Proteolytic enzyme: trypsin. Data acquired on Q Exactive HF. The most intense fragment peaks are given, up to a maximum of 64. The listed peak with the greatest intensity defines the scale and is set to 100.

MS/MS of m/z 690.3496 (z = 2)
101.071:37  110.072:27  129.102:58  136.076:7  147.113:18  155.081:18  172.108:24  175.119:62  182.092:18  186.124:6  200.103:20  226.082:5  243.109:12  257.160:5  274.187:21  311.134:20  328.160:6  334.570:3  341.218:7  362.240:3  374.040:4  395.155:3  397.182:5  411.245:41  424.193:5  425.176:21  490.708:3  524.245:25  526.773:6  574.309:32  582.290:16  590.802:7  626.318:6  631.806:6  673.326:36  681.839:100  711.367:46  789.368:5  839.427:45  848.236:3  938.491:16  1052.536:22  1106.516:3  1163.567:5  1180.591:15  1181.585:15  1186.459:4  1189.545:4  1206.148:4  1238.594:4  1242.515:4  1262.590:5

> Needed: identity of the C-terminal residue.
The residue is arginine (R).

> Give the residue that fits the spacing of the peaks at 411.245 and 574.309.
That is a gap of 163.064, so it matches tyrosine (Y) (residue mass 163.063).

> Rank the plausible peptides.
QAQNVQHYHVR - secure, 99%

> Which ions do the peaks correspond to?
{"101.071": "a1", "110.072": "H immonium", "136.076": "Y immonium", "172.108": "a2", "175.119": "y1", "182.092": "b2-H2O", "200.103": "b2", "243.109": "int(QN)", "257.160": "y2-NH3", "274.187": "y2", "311.134": "b3-NH3", "328.160": "b3", "411.245": "y3", "424.193": "b4-H2O", "425.176": "b4-NH3", "524.245": "b5-NH3", "526.773": "y8^2", "574.309": "y4", "582.290": "y9-NH3^2", "590.802": "y9^2", "626.318": "y10^2", "681.839": "p-NH3^2", "711.367": "y5", "789.368": "b7-NH3", "839.427": "y6", "938.491": "y7", "1052.536": "y8", "1106.516": "b9", "1163.567": "y9-NH3", "1180.591": "y9", "1181.585": "y9+i"}

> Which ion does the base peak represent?
m/z 681.839 is assigned as p-NH3^2, that is, the whole peptide after loss of ammonia.